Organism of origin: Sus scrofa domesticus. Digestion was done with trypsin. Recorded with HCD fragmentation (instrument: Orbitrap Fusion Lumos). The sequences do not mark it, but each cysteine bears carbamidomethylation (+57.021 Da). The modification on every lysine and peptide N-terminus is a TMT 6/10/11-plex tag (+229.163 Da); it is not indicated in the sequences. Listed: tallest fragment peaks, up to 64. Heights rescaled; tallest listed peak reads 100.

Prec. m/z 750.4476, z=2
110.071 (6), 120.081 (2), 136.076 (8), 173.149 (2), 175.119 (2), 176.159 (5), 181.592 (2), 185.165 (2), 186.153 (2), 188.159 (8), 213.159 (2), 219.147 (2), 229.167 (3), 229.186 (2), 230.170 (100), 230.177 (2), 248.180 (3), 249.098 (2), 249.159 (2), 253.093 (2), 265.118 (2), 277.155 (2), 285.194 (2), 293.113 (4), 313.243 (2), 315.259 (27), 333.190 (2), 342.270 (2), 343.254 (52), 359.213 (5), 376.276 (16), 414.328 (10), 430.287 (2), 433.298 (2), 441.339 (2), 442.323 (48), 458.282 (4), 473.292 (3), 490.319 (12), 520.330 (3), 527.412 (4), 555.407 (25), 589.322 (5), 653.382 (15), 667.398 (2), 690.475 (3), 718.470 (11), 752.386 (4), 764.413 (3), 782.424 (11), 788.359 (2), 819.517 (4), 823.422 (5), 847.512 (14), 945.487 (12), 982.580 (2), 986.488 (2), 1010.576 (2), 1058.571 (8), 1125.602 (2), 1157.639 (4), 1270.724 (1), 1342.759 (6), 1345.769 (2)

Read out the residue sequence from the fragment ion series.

For the precursor at m/z 750.4476 in charge state 2+, the neutral mass is 1498.881 Da.

For the y series, read from the C-terminus and start from water plus a proton (19.018):
y1 376.276: +357.258 = K(+229.16)
y2 490.319: +114.043 = N
y3 653.382: +163.063 = Y
y4 782.424: +129.042 = E
y5 945.487: +163.063 = Y
y6 1058.571: +113.084 = L/I
y7 1157.639: +99.068 = V
MH+ - last y ion: 342.25 = L/I with the terminal +229.16

We read the b series from the N-terminus, starting from a proton (1.007):
b1 343.254: +342.247 = L/I with the terminal +229.16
b2 442.323: +99.069 = V
b3 555.407: +113.084 = L/I
b4 718.470: +163.063 = Y
b5 847.512: +129.042 = E
b6 1010.576: +163.064 = Y
Going from the last b ion to the whole peptide (MH+ minus water): 471.30 = a gap that could be K(+229.16) + N

matched_peptide = LVIYEYNK; calculated_mass = 1498.880 Da. Telling L from I takes more than these masses.

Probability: 99%
Marked peaks:
- 230.170: intact tag
- 343.254: b1
- 442.323: b2
- 315.259: a1
- 555.407: b3
- 376.276: y1
- 653.382: y3
- 847.512: b5
- 945.487: y5
- 490.319: y2
- 718.470: b4
- 782.424: y4
- 414.328: a2
- 136.076: imm(Y)
- 1058.571: y6
- 527.412: a3
- 1157.639: y7
- 819.517: a5
- 293.113: YE internal
- 690.475: a4
- 473.292: y2-NH3
- 764.413: y4-H2O
- 1010.576: b6
- 185.165: VI-CO internal
- 213.159: VI internal
- 982.580: a6
- 265.118: YE-CO internal
- 249.159: IY-CO internal
- 277.155: IY internal